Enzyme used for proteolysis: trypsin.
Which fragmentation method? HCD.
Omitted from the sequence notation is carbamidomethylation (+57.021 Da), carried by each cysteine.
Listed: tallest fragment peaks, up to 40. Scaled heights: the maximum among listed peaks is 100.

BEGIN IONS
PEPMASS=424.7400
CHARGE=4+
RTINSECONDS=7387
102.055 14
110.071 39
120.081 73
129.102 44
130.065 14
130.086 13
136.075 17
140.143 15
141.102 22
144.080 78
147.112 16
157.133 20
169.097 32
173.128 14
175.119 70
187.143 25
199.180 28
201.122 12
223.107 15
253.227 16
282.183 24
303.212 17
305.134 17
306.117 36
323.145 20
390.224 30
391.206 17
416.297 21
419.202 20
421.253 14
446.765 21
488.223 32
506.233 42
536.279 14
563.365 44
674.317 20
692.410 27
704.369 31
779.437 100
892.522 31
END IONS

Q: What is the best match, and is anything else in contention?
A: QGHISPALLSEFLKR - 90%

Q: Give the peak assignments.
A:
102.06	immonium E
110.07	immonium H
120.08	immonium F
141.10	internal PA-CO
169.10	internal PA
173.13	internal IS-CO
175.12	y_1
201.12	internal IS
282.18	y_4++
303.21	y_2
305.13	b_3-H2O
306.12	b_3-NH3
323.15	b_3
390.22	y_6++
416.30	y_3
419.20	b_4-NH3
446.77	y_7++
506.23	b_5-NH3
563.37	y_4
674.32	b_7-NH3
692.41	y_5
779.44	y_6
892.52	y_7

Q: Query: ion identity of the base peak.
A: The peak at m/z 779.437 belongs to y_6, i.e. the last 6 residues (SEFLKR), charge 1+.